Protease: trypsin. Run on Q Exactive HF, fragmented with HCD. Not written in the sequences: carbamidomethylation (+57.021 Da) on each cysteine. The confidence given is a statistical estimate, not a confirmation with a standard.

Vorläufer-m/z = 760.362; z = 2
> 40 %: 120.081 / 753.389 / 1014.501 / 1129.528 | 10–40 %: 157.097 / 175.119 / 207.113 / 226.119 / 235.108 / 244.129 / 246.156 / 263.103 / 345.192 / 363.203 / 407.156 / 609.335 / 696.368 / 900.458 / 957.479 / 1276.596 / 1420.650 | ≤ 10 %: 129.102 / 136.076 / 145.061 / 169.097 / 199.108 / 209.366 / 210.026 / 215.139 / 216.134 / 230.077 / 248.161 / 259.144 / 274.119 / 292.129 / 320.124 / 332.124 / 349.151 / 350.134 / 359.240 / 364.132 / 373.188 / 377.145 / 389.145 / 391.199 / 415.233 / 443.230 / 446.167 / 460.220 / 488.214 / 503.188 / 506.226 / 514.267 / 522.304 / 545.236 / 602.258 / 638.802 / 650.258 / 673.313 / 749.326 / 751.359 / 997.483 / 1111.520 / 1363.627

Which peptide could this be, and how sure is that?
VGSFDGGFGSSYLAR [0.99]

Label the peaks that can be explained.
F immonium = 120.08, a2 = 129.10, Y immonium = 136.08, int GS = 145.06, b2 = 157.10, y1 = 175.12, int SF-CO = 207.11, a3 = 216.13, b3-H2O = 226.12, int DGG = 230.08, int SF = 235.11, b3 = 244.13, y2 = 246.16, int FD = 263.10, int GSF-H2O = 274.12, int GSF = 292.13, int FDG = 320.12, int SFD-H2O = 332.12, int GFGS = 349.15, int SFD = 350.13, y3 = 359.24, a4 = 363.20, b4-H2O = 373.19, int FDGG = 377.15, b4 = 391.20, int GSFD = 407.16, b5-H2O = 488.21, b5 = 506.23, y4 = 522.30, b6-H2O = 545.24, b7-H2O = 602.26, y5 = 609.34, y12++ = 638.80, y13-H2O++ = 673.31, y6 = 696.37, b8-H2O = 749.33, precursor-H2O++ = 751.36, y7 = 753.39, y8 = 900.46, y9 = 957.48, y10-NH3 = 997.48, y10 = 1014.50, y11-H2O = 1111.52, y11 = 1129.53, y12 = 1276.60, y13 = 1363.63, y14 = 1420.65

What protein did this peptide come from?
1,4-dihydroxy-2-naphthoyl-CoA synthase (menB, P73495), residues 149 to 163.